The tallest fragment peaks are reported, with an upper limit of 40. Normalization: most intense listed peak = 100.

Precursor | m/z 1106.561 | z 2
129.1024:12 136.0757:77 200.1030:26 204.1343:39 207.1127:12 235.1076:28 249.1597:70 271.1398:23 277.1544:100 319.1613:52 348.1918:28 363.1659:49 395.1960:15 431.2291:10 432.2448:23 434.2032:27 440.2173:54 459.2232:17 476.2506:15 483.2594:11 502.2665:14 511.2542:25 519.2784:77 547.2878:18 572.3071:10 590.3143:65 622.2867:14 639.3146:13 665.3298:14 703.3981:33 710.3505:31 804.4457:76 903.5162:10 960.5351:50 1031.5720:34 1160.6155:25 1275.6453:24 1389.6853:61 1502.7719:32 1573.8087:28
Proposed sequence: YLYAQAINDEAGVTLASIDGK (0.99)
PTMs: none
Elemental formula: C98H154N24O34
Calculated mass: 2211.1059 Da
Explained intensity: 93%
Bonds covered: 18 of 20
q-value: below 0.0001
Protein's organism: Helicobacter cinaedi
Precursor neutral mass: 2211.107 Da
Order not shown by the fragments: Y1-L2, G20-K21
Annotation: y2 204.1343, y3 319.1613, y4 432.2448, y5 519.2784, y6 590.3143, y7 703.3981, y8 804.4457, y9 903.5162, y10 960.5351, y11 1031.5720, y12 1160.6155, y13 1275.6453, y14 1389.6853, y15 1502.7719, y16 1573.8087, b2 277.1544, b3 440.2173, b4 511.2542, b5 639.3146, b6 710.3505, y1-H2O 129.1024, y6-H2O 572.3071, b5-NH3 622.2867, a2 249.1597, a4 483.2594, int. AQ 200.1030, int. YA-CO 207.1127, int. YA 235.1076, int. AQA 271.1398, int. LYA 348.1918, int. YAQ 363.1659, int. YAQA 434.2032, int. LYAQ 476.2506, immonium Y 136.0757

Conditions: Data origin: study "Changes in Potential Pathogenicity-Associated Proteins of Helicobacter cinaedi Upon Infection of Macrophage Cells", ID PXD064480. Organism of origin: Helicobacter cinaedi CCUG 18818 = ATCC BAA-847. The sample: strain: ATCC BAA-847. Peptides were produced with trypsin as the protease. MS instrument: Q Exactive HF.